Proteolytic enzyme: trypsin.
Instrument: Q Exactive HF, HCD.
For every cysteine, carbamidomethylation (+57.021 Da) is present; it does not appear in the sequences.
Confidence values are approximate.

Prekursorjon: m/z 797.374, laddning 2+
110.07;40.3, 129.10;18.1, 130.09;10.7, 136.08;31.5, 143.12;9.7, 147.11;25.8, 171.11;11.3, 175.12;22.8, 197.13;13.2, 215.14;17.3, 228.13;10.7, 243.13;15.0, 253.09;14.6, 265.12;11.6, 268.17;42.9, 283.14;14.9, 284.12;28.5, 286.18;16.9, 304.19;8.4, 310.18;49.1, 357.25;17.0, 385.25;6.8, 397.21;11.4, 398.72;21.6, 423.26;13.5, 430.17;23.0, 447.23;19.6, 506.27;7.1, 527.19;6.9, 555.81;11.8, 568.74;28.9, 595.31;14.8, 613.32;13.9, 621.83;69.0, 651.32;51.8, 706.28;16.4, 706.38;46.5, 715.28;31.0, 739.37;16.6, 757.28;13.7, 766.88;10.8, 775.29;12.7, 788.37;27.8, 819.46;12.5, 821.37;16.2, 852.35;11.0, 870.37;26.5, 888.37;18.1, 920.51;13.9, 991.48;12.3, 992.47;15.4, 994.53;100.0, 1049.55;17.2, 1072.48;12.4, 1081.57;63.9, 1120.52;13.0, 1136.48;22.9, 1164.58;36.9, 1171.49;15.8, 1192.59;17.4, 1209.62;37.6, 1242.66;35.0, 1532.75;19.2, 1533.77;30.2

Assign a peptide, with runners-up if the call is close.
1. EYHDETLPADIYK (prob. 99%)

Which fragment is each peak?
y1 +K	147.11
y2 +Y	310.18
y3 +I	423.26
y6 +PAD	706.38
y7 +L	819.46
y8 +T	920.51
y9 +E	1049.55
y10 +D	1164.58
y11^2 +H	651.32
b3 +EYH	430.17
b6 +DET	775.29
b7 +L	888.37
b10 +PAD	1171.49
y1-H2O	129.10
y1-NH3	130.09
b4-H2O	527.19
b6-H2O	757.28
b7-H2O	870.37
a2	265.12
parent-H2O^2	788.37
PAD internal	284.12
LPAD internal	397.21
Imm-H	110.07
Imm-Y	136.08
Another precursor seems to contribute: LTAVQSPTPPAINER [z=2] - y1 175.12, b2 215.14, b3 286.18, b4 385.25, y9 994.53, y10 1081.57, y11 1209.62